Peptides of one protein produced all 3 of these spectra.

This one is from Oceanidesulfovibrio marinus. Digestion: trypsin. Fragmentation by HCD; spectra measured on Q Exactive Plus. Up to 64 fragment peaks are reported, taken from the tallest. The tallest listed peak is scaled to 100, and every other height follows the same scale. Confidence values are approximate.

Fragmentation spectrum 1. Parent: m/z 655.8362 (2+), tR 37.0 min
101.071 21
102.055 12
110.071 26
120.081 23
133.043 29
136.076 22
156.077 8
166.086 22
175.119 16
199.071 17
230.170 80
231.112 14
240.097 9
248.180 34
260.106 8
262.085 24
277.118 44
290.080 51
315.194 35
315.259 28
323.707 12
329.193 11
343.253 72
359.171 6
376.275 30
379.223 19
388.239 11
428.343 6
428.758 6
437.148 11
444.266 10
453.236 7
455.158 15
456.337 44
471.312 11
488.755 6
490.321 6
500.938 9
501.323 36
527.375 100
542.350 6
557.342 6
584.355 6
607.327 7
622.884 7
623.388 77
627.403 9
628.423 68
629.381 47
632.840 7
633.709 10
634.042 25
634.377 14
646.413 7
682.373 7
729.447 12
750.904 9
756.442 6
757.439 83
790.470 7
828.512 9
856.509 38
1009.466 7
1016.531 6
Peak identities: 101.071 immonium Q; 102.055 immonium E; 120.081 immonium F; 133.043 immonium C(cam); 166.086 y(1); 230.170 whole tag; 277.118 y(2)-H2O; 388.239 b(2); 437.148 y(3)-H2O; 455.158 y(3); 501.323 b(3); 629.381 b(4); 729.447 a(5); 757.439 b(5); 828.512 a(6); 856.509 b(6); 1016.531 b(7)
Peptide call: [TMT6plex]-GTLQQVC[Carbamidomethyl]EF [near certain, 99%]

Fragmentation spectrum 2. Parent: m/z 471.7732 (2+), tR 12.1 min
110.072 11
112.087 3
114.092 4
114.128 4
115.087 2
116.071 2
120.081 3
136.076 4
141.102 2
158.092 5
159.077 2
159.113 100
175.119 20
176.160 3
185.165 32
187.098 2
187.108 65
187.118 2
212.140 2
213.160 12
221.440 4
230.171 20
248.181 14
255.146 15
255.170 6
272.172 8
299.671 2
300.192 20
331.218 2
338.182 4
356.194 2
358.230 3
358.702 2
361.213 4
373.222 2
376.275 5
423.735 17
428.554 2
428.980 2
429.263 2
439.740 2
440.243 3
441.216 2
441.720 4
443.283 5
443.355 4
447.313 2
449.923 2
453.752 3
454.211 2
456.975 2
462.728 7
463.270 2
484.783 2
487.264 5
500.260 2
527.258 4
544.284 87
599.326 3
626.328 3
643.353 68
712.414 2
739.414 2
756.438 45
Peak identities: 112.087 immonium R-NH3; 158.092 y(1)-NH3; 159.113 a(2); 175.119 y(1); 185.165 internal-VI-CO; 187.108 b(2); 213.160 internal-VI; 255.146 y(2)-NH3; 272.172 y(2); 300.192 b(3); 356.194 y(3)-NH3; 373.222 y(3); 487.264 y(4); 527.258 y(5)-NH3; 544.284 y(5); 626.328 y(6)-NH3; 643.353 y(6); 739.414 y(7)-NH3; 756.438 y(7)
Peptide call: SVIVGNTPR [near certain, 99%]

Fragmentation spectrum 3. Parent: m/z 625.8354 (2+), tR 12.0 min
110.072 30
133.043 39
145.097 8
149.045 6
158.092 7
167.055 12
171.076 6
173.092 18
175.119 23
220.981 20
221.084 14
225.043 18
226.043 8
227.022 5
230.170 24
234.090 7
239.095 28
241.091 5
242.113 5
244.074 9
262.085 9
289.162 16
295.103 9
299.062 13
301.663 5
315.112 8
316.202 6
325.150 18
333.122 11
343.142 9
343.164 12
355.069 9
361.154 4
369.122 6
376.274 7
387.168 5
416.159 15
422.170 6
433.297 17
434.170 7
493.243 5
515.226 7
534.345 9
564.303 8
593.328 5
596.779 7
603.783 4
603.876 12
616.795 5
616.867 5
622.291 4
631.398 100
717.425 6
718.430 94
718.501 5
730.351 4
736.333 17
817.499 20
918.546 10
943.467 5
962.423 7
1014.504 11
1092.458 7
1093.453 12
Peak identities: 133.043 immonium C(cam); 145.097 a(2); 173.092 b(2); 230.170 whole tag; 315.112 b(3)-H2O; 333.122 b(3); 343.142 internal-C[Carbamidomethyl]TV-H2O; 343.164 internal-SPTG; 361.154 internal-C[Carbamidomethyl]TV; 376.274 y(1); 416.159 b(4)-H2O; 433.297 y(2); 434.170 b(4); 515.226 b(5)-H2O; 534.345 y(3); 631.398 y(4); 718.430 y(5); 817.499 y(6); 918.546 y(7)
Peptide call: TAC[Carbamidomethyl]TVSPTGK[TMT6plex] [near certain, 99%]

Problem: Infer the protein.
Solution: Type I-E CRISPR-associated protein Cas7/Cse4/CasC (cas7e, A0ABX6ND85).

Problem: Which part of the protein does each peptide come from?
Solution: SVIVGNTPR (28-36), TACTVSPTGK (294-303), GTLQQVCEF (379-387).

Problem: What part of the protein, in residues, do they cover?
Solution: 7% (28 of 390 residues).